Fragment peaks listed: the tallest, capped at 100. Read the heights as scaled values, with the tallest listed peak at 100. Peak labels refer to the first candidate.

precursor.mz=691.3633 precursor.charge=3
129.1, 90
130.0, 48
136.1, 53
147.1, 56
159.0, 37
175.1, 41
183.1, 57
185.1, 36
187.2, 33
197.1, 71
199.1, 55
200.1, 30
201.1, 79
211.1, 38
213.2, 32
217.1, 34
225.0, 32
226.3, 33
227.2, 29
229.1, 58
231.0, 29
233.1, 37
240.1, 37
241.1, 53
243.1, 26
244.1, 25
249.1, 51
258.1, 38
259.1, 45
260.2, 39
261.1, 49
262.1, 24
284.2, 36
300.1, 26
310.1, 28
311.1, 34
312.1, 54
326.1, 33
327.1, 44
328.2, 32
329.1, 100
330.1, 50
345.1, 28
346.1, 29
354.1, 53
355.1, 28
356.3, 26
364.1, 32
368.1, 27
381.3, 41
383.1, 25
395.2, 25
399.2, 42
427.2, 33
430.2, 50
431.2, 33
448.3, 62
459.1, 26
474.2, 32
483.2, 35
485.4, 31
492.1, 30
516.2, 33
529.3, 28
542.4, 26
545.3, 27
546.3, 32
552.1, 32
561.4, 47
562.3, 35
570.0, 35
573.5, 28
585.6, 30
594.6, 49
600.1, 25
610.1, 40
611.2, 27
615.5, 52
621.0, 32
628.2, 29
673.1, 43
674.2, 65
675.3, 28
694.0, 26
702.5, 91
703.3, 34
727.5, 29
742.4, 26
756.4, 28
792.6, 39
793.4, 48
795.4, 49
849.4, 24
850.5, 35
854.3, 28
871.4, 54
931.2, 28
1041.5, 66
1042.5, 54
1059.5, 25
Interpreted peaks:
- y1, 147.1
- b2, 199.1
- b9, 854.3
- b16++, 850.5
- y2-NH3, 243.1
- y7-H2O, 849.4
Sequences that fit:
- TPAVSKAAQHDVAET[Phospho]ILLK	55%
- T[Phospho]PAVSKAAQHDVAETILLK	5%
- something else	40%
Too few site-determining ions to place the modification firmly.
Neutral mass: 2071.068 Da

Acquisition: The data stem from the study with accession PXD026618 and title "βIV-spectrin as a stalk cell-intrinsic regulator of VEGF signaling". The sample was obtained from Mus musculus. Experimental condition: material: endothelial cells. Run on Orbitrap Fusion Lumos. Low-resolution MS/MS; allow 0.5 m/z on fragment masses.